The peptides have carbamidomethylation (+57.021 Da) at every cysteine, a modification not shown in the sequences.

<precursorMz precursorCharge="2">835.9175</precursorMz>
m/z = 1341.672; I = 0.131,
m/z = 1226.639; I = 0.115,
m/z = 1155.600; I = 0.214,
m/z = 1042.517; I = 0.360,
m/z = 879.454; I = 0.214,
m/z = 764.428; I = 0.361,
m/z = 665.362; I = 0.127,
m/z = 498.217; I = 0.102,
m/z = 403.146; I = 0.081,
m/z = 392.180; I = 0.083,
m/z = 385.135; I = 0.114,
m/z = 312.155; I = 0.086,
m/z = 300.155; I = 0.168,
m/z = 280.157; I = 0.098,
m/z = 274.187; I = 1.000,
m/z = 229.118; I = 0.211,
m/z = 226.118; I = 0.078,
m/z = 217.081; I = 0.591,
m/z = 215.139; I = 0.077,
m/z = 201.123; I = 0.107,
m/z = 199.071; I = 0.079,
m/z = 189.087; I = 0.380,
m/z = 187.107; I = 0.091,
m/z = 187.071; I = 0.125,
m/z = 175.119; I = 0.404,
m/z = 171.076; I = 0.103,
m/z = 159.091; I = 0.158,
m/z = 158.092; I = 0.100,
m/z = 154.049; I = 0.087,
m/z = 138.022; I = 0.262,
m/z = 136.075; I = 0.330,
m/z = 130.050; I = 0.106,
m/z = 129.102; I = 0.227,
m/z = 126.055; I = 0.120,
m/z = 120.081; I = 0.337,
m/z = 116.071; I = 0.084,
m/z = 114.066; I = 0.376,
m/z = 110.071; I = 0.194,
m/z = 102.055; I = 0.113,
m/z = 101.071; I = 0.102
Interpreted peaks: 175.119 is y1 | 274.187 is y2 | 665.362 is y5 | 764.428 is y6 | 879.454 is y7 | 1042.517 is y8 | 1155.600 is y9 | 1226.639 is y10 | 1341.672 is y11 | 217.081 is b2 | 158.092 is y1-17 | 199.071 is b2-18 | 312.155 is b3-18 | 498.217 is b5-18 | 189.087 is a2 | 187.071 is internal DA | 201.123 is internal ID-28 | 229.118 is internal ID | 300.155 is internal IDA | 392.180 is internal LYD | 102.055 is imm. E | 136.075 is imm. Y
Sequence: SEIDALYDVYLDVR
Conf.: 99%
Chemical formula: C75H115N17O26 | Monoisotopic mass: 1669.8199 Da | Precursor mass error: +0.3 ppm | Protein: Deoxyribonuclease-1 (Dnase1, P21704) | Specificity: one end was not made by the enzyme | Stretches of unproven order: S1-E2, Y10-D12

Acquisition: In terms of species, the sample is from Rattus norvegicus. Conditions of this sample: method: nanoLC-MS/MS, data-dependent acquisition, label-free. Enzyme used for proteolysis: trypsin.